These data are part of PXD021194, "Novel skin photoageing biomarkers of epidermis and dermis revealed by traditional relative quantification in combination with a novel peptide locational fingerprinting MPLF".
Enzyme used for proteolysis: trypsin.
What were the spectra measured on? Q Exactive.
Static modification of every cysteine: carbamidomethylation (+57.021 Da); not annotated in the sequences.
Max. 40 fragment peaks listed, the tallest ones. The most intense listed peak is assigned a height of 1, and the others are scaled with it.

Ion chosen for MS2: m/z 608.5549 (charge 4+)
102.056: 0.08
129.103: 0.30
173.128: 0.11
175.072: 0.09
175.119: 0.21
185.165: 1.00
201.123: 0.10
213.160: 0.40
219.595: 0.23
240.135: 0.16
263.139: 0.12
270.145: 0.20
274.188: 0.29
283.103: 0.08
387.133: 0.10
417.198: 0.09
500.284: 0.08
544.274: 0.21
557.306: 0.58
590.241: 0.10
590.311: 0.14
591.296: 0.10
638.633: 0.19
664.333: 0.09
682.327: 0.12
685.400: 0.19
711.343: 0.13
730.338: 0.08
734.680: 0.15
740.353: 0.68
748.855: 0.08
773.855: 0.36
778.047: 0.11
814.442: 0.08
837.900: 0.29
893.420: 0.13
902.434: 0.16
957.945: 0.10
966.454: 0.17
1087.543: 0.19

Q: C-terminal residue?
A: R = arginine.

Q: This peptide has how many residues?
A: The peptide has 22 residues.

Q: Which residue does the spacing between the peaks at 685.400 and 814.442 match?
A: The separation is 129.042, consistent with glutamate (E) at residue mass 129.043.

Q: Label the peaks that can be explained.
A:
175.12	y1
274.19	y2
500.28	y4
557.31	y5
685.40	y6
814.44	y7
1087.54	y10
544.27	y10(2+)
730.34	y13(2+)
773.86	y14(2+)
837.90	y15(2+)
682.33	y18(3+)
711.34	y19(3+)
740.35	y20(3+)
778.05	y21(3+)
213.16	b2
893.42	y16-17(2+)
957.95	b18-17(2+)
185.17	a2
173.13	LS-28 internal
175.07	SS internal
201.12	LS internal
417.20	SSIE internal
102.06	E immonium

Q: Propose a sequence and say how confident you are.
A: VLSSIEQKSNEEGSEEKGPEVR
ID confidence: secure, 99%

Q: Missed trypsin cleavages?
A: 2 missed: after K8 and K17.

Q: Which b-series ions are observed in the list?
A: b2.